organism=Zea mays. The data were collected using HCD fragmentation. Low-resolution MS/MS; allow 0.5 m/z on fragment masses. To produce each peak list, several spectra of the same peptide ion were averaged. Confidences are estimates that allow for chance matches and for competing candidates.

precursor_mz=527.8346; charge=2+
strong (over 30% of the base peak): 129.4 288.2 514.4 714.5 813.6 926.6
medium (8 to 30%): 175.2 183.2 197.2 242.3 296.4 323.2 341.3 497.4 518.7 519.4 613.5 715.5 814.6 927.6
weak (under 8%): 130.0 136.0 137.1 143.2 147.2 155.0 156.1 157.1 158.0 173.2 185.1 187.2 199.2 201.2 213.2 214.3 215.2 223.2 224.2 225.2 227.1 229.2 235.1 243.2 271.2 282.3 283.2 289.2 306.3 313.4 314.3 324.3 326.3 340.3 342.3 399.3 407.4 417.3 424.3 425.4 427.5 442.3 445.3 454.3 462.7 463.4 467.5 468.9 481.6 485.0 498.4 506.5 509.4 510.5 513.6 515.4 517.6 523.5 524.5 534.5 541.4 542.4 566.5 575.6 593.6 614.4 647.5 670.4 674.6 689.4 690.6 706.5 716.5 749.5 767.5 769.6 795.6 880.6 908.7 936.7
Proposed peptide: KLVTVPEIR (0.99)
Molecular formula: C48H87N13O13
Calculated mass: 1053.6546 Da
Intensity explained: 63%
Bonds covered: 7 of 8
Stretches of unproven order: P6-E7
Peak assignments:
y1	175.2
y2	288.2
y4	514.4
y5	613.5
y6	714.5
y7	813.6
y8	926.6
b2	242.3
b3	341.3
b4	442.3
b5	541.4
b7	767.5
y1-H2O	157.1
y4-NH3	497.4
y7-H2O	795.6
b2-H2O	224.2
b3-H2O	323.2
b4-H2O	424.3
b5-H2O	523.5
a2	214.3
a3	313.4
parent-H2O(2+)	518.7
y4-NH3 13C	498.4
y4 13C	515.4
b5 13C	542.4
y5 13C	614.4
y6 13C	715.5
y7 13C	814.6
y8 13C	927.6